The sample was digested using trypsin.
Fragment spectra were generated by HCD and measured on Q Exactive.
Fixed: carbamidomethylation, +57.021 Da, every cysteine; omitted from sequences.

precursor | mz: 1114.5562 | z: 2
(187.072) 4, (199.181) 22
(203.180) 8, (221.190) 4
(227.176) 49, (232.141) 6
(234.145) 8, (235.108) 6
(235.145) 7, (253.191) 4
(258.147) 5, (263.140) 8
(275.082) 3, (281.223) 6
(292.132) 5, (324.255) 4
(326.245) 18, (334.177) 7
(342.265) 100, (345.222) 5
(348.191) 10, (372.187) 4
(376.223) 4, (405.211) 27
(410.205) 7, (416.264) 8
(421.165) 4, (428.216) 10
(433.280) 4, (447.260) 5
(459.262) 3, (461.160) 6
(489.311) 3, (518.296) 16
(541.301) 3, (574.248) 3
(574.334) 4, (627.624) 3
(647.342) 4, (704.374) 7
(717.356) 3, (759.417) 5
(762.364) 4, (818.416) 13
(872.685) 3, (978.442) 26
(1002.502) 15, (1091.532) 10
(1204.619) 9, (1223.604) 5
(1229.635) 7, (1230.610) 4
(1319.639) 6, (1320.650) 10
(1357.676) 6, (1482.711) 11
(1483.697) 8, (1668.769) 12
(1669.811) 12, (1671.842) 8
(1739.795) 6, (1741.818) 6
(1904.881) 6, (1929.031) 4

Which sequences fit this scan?
* LLVYAGEYDLICNWLGNSK (0.99)

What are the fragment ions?
187.072 = GE internal, 199.181 = a2, 227.176 = b2, 234.145 = y2, 235.108 = YA internal, 235.145 = VY-CO internal, 263.140 = VY internal, 275.082 = CN internal, 292.132 = YAG internal, 326.245 = b3, 334.177 = VYA internal, 348.191 = y3, 372.187 = LGNS internal, 376.223 = LVY internal, 405.211 = y4, 447.260 = LVYA internal, 461.160 = CNW internal, 489.311 = b4, 518.296 = y5, 574.248 = ICNW internal, 704.374 = y6, 818.416 = y7, 978.442 = y8, 1091.532 = y9, 1204.619 = y10, 1319.639 = y11, 1320.650 = y11 isotope, 1482.711 = y12, 1668.769 = y14, 1739.795 = y15

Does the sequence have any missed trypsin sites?
None present.